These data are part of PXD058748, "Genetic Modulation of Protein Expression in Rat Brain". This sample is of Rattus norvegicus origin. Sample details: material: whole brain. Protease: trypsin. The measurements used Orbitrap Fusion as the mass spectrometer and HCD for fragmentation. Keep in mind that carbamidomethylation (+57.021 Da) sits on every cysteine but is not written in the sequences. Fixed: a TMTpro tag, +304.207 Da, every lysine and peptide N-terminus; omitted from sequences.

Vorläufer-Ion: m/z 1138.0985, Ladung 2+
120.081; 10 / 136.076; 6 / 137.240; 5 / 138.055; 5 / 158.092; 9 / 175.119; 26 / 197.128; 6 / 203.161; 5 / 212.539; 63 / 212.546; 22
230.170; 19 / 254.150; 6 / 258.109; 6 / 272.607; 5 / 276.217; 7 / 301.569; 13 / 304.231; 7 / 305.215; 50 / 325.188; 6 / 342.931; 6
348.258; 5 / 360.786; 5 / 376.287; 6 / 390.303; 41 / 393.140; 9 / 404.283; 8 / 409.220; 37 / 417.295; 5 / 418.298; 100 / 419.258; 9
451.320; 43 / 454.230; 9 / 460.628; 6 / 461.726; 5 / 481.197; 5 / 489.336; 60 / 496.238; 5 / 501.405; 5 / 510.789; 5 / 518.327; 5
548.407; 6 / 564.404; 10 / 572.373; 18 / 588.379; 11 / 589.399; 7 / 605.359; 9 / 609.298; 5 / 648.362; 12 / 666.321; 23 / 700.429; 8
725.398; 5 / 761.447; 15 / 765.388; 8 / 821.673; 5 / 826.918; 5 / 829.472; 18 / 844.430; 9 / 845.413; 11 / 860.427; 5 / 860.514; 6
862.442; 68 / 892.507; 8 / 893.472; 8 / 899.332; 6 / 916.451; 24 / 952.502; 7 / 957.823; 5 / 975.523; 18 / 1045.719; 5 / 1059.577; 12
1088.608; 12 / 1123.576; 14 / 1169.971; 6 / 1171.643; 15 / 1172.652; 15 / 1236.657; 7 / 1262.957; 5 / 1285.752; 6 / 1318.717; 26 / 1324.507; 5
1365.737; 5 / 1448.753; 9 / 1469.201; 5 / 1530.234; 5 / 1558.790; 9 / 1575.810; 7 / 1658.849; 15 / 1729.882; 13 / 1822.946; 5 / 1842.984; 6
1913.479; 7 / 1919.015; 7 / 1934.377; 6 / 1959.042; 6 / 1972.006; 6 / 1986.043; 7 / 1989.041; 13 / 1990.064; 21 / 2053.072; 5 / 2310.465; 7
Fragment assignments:
- b1, 418.298
- y8, 862.442
- b2, 489.336
- tag ion, 305.215
- a1, 390.303
- y3, 409.220
- y12-CH4SO, 1318.717
- y1, 175.119
- y6, 666.321
- b3-CH4SO, 572.373
- y9, 975.523
- b5-CH4SO, 829.472
- y11-CH4SO iso1, 1172.652
- y11-CH4SO, 1171.643
- b7-CH4SO, 1123.576
- y10, 1088.608
- y8-NH3, 845.413
- imm. F, 120.081
- y1-NH3, 158.092
- internal-PVGAE, 454.230
- y8-H2O, 844.430
- b5, 893.472
- y7, 765.388
- b4-CH4SO, 700.429
- y14-CH4SO, 1575.810
- b8-CH4SO, 1236.657
- internal-GAE, 258.109
- internal-PVG, 254.150
- internal-PVGA, 325.188
- y5, 609.298
Likeliest peptide: LAM[Oxidation]QEFM[Oxidation]ILPVGAESFR, probability 99%
Modifications: oxidation on M3 and oxidation on M7; Formula: C96[13C]7H164N22[15N]2O29S2; Calculated monoisotopic mass: 2274.1713 Da; Intensity explained: 51%; Bonds covered: 11 of 16; Neutral mass: 2274.182 Da; Order not fixed by the main ion series: M3-E5, F6-M7, A13-E14, S15-F16